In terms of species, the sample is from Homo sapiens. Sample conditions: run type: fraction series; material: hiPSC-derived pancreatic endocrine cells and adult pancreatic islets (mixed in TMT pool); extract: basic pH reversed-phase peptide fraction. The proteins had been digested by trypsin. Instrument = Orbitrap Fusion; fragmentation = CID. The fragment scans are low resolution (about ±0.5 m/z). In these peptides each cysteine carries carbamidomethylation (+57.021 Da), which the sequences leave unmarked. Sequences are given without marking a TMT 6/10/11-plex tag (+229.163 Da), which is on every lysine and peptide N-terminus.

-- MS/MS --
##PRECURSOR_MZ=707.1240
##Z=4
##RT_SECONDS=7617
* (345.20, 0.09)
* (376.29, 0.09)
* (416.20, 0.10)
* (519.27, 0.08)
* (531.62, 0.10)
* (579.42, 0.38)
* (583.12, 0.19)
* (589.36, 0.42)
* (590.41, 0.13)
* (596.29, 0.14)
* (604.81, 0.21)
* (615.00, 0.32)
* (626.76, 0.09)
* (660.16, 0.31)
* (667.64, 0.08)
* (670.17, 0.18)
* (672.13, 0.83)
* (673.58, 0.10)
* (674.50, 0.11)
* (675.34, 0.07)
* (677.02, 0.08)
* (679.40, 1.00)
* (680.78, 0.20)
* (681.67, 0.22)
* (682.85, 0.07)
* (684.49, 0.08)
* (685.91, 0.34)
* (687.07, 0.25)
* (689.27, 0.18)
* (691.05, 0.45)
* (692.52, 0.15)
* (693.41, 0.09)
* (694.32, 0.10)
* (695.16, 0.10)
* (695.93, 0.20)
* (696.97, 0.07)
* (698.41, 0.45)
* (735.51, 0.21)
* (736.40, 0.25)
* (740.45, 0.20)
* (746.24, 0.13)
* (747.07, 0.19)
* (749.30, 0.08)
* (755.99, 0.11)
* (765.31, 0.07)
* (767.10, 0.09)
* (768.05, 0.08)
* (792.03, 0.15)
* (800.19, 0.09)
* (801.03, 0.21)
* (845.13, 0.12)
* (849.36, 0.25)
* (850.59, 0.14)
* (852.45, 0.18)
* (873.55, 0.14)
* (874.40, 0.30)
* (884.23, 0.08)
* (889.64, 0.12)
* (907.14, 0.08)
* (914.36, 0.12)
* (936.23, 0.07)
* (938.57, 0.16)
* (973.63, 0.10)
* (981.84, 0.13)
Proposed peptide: LFVPYTEM(ox)EIENEQVEKPR - 90%
Modified residues: oxidation on M8; Precursor error: -1.9 ppm; Matched intensity: 24%; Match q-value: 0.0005; From protein: Rab proteins geranylgeranyltransferase component A 1 (CHM, P24386); Protein's organism: Homo sapiens; Observed mass: 2824.467 Da
Assigned peaks: 589.36 b3 | 590.41 b3 M+1 | 615.00 y8++ | 660.16 y14+++ | 679.40 y9++ | 849.36 b5 | 874.40 y12++ | 938.57 y13++